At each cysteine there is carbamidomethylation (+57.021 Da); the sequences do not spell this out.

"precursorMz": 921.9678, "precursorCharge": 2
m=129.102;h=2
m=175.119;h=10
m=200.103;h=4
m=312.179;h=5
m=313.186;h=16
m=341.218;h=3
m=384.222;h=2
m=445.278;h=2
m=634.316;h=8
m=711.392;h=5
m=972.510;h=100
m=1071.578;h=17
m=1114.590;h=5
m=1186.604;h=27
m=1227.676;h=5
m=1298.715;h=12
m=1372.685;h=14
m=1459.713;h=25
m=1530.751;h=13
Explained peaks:
972.510,y9+
1186.604,y11+
1459.713,y13+
1071.578,y10+
313.186,b3+
1372.685,y12+
1530.751,y14+
175.119,y1+
634.316,y6+
200.103,int(AQ)
384.222,b4+
Best match: LAQASWDVPLQGTVSDR
Estimated confidence: 99%
Modifications: none
Elemental formula: C80H127N23O27
Mass error: -3.3 ppm
Backbone bonds with an ion: 8 of 16
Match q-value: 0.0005
Protein match: 5-formyltetrahydrofolate cyclo-ligase (fau, Q88CH8)
Residues: 179-195
Protein's organism: Pseudomonas putida
Observed mass: 1841.921 Da
Order not shown by the fragments: L1-Q3, P9-Q11, G12-D16

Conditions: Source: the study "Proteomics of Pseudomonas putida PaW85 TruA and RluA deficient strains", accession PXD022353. The sample was sourced from Pseudomonas putida KT2440. Sample conditions: strain: PaW85 (KT2440 isogenic); material: whole cells; genotype: truA deletion; medium: M9 glucose + casamino acids; time: mid-log phase. The protease used was trypsin. Which instrument? LTQ Orbitrap XL.